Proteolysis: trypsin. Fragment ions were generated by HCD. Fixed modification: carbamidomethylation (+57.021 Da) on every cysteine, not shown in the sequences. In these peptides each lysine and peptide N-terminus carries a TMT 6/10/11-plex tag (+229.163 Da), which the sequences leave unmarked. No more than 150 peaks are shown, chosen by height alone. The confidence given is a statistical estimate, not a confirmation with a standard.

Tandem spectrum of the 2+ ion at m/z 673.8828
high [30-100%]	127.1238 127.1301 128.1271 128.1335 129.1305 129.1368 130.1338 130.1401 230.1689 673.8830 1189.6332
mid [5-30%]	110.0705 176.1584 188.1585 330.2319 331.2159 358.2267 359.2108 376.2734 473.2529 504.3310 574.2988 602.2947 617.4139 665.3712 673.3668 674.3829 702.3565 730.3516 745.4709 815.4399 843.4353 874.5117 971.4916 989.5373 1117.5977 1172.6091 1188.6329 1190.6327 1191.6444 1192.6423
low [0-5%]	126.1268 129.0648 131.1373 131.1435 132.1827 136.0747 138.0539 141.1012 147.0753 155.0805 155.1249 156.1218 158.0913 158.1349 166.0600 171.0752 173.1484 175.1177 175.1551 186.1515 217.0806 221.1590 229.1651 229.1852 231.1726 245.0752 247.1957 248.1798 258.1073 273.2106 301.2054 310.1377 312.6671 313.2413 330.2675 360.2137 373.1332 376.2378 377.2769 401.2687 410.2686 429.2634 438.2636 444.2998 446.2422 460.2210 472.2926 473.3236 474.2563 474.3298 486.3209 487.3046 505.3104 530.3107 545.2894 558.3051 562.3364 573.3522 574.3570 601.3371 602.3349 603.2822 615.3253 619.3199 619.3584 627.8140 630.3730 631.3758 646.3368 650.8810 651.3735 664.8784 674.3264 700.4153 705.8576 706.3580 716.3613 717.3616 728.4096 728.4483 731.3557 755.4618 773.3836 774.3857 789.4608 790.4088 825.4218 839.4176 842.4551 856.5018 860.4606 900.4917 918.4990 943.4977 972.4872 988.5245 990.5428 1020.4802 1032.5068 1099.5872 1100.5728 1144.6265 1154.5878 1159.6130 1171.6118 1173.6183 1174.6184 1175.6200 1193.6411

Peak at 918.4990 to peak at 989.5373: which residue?
The gap comes to 71.0383. The residue that fits is alanine (A), residue mass 71.0371.

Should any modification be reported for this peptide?
No, none.

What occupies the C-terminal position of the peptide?
It is lysine (K).

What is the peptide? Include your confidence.
QAEGLNEK, probability 90%

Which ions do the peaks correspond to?
126.1268 tag reporter | 127.1238 tag reporter | 127.1301 tag reporter | 128.1271 tag reporter | 128.1335 tag reporter | 129.1305 tag reporter | 129.1368 tag reporter | 130.1338 tag reporter | 130.1401 tag reporter | 131.1373 tag reporter | 131.1435 tag reporter | 230.1689 whole tag | 231.1726 whole tag 13C | 258.1073 AEG internal | 330.2319 a1 | 358.2267 b1 | 376.2734 y1 | 377.2769 y1 13C | 401.2687 a2 | 429.2634 b2 | 487.3046 y2-H2O | 505.3104 y2 | 530.3107 a3 | 558.3051 b3 | 615.3253 b4 | 619.3584 y3 | 664.8784 precursor-H2O^2+ | 665.3712 precursor-NH3^2+ | 673.8830 precursor^2+ | 674.3829 precursor^2+ 13C | 700.4153 a5 | 728.4096 b5 | 789.4608 y5 | 825.4218 b6-NH3 | 842.4551 b6 | 900.4917 y6-H2O | 918.4990 y6 | 943.4977 a7 | 971.4916 b7 | 972.4872 b7 13C | 989.5373 y7 | 990.5428 y7 13C
Probable second peptide in the scan: QDEQLQK (2+, m/z 673.89): 473.2529 b2 | 504.3310 y2 | 602.2947 b3 | 617.4139 y3 | 730.3516 b4 | 745.4709 y4 | 843.4353 b5 | 874.5117 y5